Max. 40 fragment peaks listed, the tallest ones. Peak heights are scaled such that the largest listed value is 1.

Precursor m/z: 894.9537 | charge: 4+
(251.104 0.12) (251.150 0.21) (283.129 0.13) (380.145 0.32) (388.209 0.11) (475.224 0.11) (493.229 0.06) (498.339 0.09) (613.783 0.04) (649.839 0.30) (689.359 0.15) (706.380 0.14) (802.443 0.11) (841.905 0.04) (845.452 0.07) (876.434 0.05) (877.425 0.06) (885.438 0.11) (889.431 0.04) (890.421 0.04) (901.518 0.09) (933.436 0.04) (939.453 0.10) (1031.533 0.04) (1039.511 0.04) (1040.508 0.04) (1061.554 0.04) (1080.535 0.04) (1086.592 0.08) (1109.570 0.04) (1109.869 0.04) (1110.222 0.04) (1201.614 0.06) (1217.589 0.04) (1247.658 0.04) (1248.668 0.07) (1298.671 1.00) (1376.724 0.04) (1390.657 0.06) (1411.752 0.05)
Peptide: LHHVSSLAWLDEHTLVTTSHDASVKEWTITY - 0.60; or anything else - 0.40
Annotated peaks: 251.150 is b2, 283.129 is y2, 388.209 is b3, 845.452 is b8, 1031.533 is b9, 1109.570 is y29³⁺

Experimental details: The sample under study is from Mus musculus. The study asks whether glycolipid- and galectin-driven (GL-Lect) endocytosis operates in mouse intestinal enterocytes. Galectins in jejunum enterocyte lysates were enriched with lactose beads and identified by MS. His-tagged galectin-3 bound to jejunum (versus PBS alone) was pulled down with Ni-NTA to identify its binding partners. Conditions of this sample: strain: C57BL/6; material: jejunum enterocytes. Protein cleavage by trypsin. Fragment ions were generated by HCD.